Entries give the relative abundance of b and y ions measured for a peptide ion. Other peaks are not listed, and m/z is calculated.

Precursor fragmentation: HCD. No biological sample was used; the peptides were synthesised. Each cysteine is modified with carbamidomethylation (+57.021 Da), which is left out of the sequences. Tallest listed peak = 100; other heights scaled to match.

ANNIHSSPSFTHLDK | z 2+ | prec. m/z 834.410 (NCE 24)
147.113 5 y1
186.087 10 b2
262.140 12 y2
300.130 33 b3
375.224 17 y3
413.214 20 b4
512.283 8 y4
550.273 45 b5
628.307 40 y11++
637.305 20 b6
647.302 23 b12++
684.849 11 y12++
703.844 22 b13++
724.337 25 b7
741.870 29 y13++
761.358 86 b14++
944.484 48 y8
1031.516 35 y9
1055.490 9 b10
1118.548 72 y10
1156.538 9 b11
1255.607 100 y11
1293.597 12 b12
1406.681 9 b13

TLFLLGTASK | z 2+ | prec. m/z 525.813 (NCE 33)
147.113 3 y1
215.139 65 b2
234.145 8 y2
288.671 1 y6++
305.182 8 y3
345.213 1 y7++
362.207 24 b3
406.230 7 y4
418.747 2 y8++
463.251 42 y5
475.289 4 y9++
475.292 4 b4
576.335 57 y6
588.376 1 b5
689.419 40 y7
817.482 1 b8
836.488 100 y8
949.572 2 y9

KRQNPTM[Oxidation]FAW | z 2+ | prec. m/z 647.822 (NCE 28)
205.097 24 y1
276.134 16 y2
285.203 2 b2
363.206 1 b6++
413.262 2 b3
423.203 4 y3
436.724 17 b7++
510.258 36 b8++
527.305 20 b4
545.777 100 b9++
570.238 2 y4
624.358 3 b5
725.405 7 b6
768.339 7 y6
872.441 16 b7
882.381 1 y7
1019.509 9 b8
1090.546 13 b9
1166.541 3 y9